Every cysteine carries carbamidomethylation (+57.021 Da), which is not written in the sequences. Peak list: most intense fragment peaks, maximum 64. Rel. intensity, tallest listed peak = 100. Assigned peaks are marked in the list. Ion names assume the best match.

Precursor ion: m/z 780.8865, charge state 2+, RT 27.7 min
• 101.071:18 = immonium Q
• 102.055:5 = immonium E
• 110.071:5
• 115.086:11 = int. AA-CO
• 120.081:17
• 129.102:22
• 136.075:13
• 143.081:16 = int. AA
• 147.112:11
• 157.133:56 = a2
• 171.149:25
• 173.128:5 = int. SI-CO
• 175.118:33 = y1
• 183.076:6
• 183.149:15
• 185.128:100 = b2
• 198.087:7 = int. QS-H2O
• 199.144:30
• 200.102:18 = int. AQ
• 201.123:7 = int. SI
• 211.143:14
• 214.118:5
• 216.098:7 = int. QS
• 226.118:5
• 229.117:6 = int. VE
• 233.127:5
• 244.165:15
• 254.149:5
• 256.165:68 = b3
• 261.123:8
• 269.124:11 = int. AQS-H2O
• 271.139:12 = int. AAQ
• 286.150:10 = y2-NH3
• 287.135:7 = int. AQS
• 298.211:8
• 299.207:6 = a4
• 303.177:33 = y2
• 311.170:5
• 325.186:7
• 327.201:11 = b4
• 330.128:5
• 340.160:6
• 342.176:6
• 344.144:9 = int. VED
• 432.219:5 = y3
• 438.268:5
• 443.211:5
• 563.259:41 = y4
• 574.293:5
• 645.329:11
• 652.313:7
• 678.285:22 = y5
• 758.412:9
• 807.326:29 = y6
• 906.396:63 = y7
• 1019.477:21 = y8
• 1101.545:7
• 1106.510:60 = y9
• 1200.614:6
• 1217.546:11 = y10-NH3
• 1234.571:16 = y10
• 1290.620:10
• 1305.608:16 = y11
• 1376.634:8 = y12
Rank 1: ALAAQSIVEDMEQR
Confidence in the match: 0.99
Elemental formula: C64H109N19O24S | Calculated monoisotopic mass: 1559.7614 Da | Intensity explained: 71% | Cleavages seen: 12 of 13 | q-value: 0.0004 | Measured neutral mass: 1559.758 Da | Stretches of unproven order: A1-L2

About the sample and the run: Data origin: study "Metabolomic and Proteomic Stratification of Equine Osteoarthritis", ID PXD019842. This one is from Equus caballus. Experimental condition: material: synovial fluid; extract: ProteoMiner depleted. Protein digestion was performed with trypsin. Note that the instrument was Q Exactive.